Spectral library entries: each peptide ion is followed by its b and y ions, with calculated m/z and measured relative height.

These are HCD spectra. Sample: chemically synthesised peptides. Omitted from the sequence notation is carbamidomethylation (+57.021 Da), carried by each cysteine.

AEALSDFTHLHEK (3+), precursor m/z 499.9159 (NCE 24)
Peak: 147.113, Intensity: 1 <y1>; Peak: 201.087, Intensity: 35 <b2>; Peak: 272.124, Intensity: 9 <b3>; Peak: 276.155, Intensity: 2 <y2>
Peak: 332.182, Intensity: 1 <y5++>; Peak: 382.706, Intensity: 1 <y6++>; Peak: 385.208, Intensity: 1 <b4>; Peak: 413.214, Intensity: 2 <y3>
Peak: 456.240, Intensity: 3 <y7++>; Peak: 472.240, Intensity: 1 <b5>; Peak: 513.754, Intensity: 4 <y8++>; Peak: 526.298, Intensity: 2 <y4>
Peak: 557.270, Intensity: 29 <y9++>; Peak: 611.796, Intensity: 1 <b11++>; Peak: 613.812, Intensity: 25 <y10++>; Peak: 649.330, Intensity: 100 <y11++>
Peak: 663.357, Intensity: 2 <y5>; Peak: 713.852, Intensity: 9 <y12++>; Peak: 764.405, Intensity: 2 <y6>; Peak: 911.473, Intensity: 1 <y7>
Peak: 1026.500, Intensity: 1 <y8>; Peak: 1113.532, Intensity: 3 <y9>

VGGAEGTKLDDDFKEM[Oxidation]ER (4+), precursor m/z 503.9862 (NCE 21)
Peak: 157.097, Intensity: 4 <b2>; Peak: 175.119, Intensity: 1 <y1>; Peak: 214.119, Intensity: 1 <b3>; Peak: 285.156, Intensity: 1 <b4>
Peak: 354.671, Intensity: 1 <y5++>; Peak: 414.198, Intensity: 1 <b5>; Peak: 428.205, Intensity: 11 <y6++>; Peak: 464.740, Intensity: 1 <b10++>
Peak: 481.226, Intensity: 1 <y11+++>; Peak: 485.719, Intensity: 2 <y7++>; Peak: 522.254, Intensity: 1 <b11++>; Peak: 533.915, Intensity: 2 <y13+++>
Peak: 543.232, Intensity: 1 <y8++>; Peak: 576.930, Intensity: 2 <y14+++>; Peak: 579.767, Intensity: 4 <b12++>; Peak: 600.609, Intensity: 1 <y15+++>
Peak: 600.745, Intensity: 1 <y9++>; Peak: 613.609, Intensity: 1 <b17+++>; Peak: 619.616, Intensity: 27 <y16+++>; Peak: 638.623, Intensity: 100 <y17+++>
Peak: 657.288, Intensity: 1 <y10++>; Peak: 708.334, Intensity: 1 <y5>; Peak: 721.335, Intensity: 1 <y11++>; Peak: 800.370, Intensity: 1 <y13++>
Peak: 864.891, Intensity: 1 <y14++>

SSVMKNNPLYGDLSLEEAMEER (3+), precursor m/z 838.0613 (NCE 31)
Peak: 175.071, Intensity: 8 <b2>; Peak: 175.119, Intensity: 34 <y1>; Peak: 274.140, Intensity: 20 <b3>; Peak: 304.162, Intensity: 23 <y2>
Peak: 381.184, Intensity: 6 <b7++>; Peak: 429.711, Intensity: 19 <b8++>; Peak: 433.204, Intensity: 24 <y3>; Peak: 486.253, Intensity: 15 <b9++>
Peak: 564.245, Intensity: 24 <y4>; Peak: 567.784, Intensity: 10 <b10++>; Peak: 635.282, Intensity: 45 <y5>; Peak: 653.808, Intensity: 6 <b12++>
Peak: 761.361, Intensity: 73 <b7>; Peak: 764.324, Intensity: 51 <y6>; Peak: 810.409, Intensity: 14 <b15++>; Peak: 876.411, Intensity: 7 <y15++>
Peak: 893.367, Intensity: 85 <y7>; Peak: 971.498, Intensity: 31 <b9>; Peak: 1006.451, Intensity: 54 <y8>; Peak: 1093.483, Intensity: 100 <y9>
Peak: 1134.561, Intensity: 16 <b10>; Peak: 1206.567, Intensity: 20 <y10>; Peak: 1306.610, Intensity: 19 <b12>; Peak: 1321.594, Intensity: 9 <y11>
Peak: 1378.615, Intensity: 42 <y12>; Peak: 1541.679, Intensity: 29 <y13>

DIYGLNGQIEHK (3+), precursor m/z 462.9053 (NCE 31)
Peak: 147.113, Intensity: 24 <y1>; Peak: 229.118, Intensity: 48 <b2>; Peak: 284.172, Intensity: 66 <y2>; Peak: 327.682, Intensity: 1 <y5++>
Peak: 356.193, Intensity: 7 <y6++>; Peak: 413.214, Intensity: 72 <y3>; Peak: 449.203, Intensity: 4 <b4>; Peak: 469.756, Intensity: 21 <y8++>
Peak: 498.267, Intensity: 50 <y9++>; Peak: 526.298, Intensity: 37 <y4>; Peak: 562.287, Intensity: 4 <b5>; Peak: 579.799, Intensity: 41 <y10++>
Peak: 636.341, Intensity: 5 <y11++>; Peak: 654.357, Intensity: 9 <y5>; Peak: 676.330, Intensity: 2 <b6>; Peak: 711.378, Intensity: 78 <y6>
Peak: 825.421, Intensity: 100 <y7>; Peak: 938.505, Intensity: 14 <y8>; Peak: 995.527, Intensity: 31 <y9>

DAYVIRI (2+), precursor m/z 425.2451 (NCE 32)
Peak: 132.102, Intensity: 7 <y1>; Peak: 187.071, Intensity: 22 <b2>; Peak: 250.681, Intensity: 1 <y4++>; Peak: 288.203, Intensity: 21 <y2>
Peak: 332.213, Intensity: 5 <y5++>; Peak: 350.135, Intensity: 9 <b3>; Peak: 401.287, Intensity: 68 <y3>; Peak: 500.355, Intensity: 100 <y4>
Peak: 663.419, Intensity: 83 <y5>; Peak: 734.456, Intensity: 2 <y6>